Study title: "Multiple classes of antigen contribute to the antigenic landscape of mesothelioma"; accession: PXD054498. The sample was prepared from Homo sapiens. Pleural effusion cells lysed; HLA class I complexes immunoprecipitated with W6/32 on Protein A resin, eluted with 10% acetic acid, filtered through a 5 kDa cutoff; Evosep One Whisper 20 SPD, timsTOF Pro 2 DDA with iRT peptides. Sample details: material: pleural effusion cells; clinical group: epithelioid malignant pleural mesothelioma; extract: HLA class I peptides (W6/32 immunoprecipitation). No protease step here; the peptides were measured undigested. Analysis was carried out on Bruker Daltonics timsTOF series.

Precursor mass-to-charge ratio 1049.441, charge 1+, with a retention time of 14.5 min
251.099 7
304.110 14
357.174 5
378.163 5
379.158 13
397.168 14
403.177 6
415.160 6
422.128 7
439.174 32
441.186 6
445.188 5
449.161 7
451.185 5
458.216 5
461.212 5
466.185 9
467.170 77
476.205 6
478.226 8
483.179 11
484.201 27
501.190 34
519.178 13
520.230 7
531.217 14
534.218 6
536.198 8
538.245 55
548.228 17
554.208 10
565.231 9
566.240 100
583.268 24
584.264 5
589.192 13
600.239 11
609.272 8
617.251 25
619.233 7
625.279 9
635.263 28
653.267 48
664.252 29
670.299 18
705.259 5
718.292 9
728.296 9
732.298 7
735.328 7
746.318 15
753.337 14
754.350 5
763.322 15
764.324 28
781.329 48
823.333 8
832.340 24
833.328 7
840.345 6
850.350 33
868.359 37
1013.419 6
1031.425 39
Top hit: TSDYVSQSY
Confidence: 0.99
Close rivals: n/a
Explained intensity: 64%; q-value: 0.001; Source protein: Ubiquitin carboxyl-terminal hydrolase 47 (USP47, Q96K76); Measured neutral mass: 1048.434 Da; Residues the ladder does not order: T1-D3
Fragment matches: y2-H2O at 251.099, b3 at 304.110, internal DYV at 378.163, y3-H2O at 379.158, y3 at 397.168, a4 at 439.174, b4-H2O at 449.161, y4-H2O at 466.185, b4 at 467.170, internal YVSQ at 478.226, y4 at 484.201, a5 at 538.245, b5-H2O at 548.228, b5 at 566.240, y5 at 583.268, y5 isotope at 584.264, a6 at 625.279, b6-H2O at 635.263, b6 at 653.267, y6 at 746.318, a7 at 753.337, a7 isotope at 754.350, b7-H2O at 763.322, b7 at 781.329, b8-H2O at 850.350, b8 at 868.359, p-H2O at 1031.425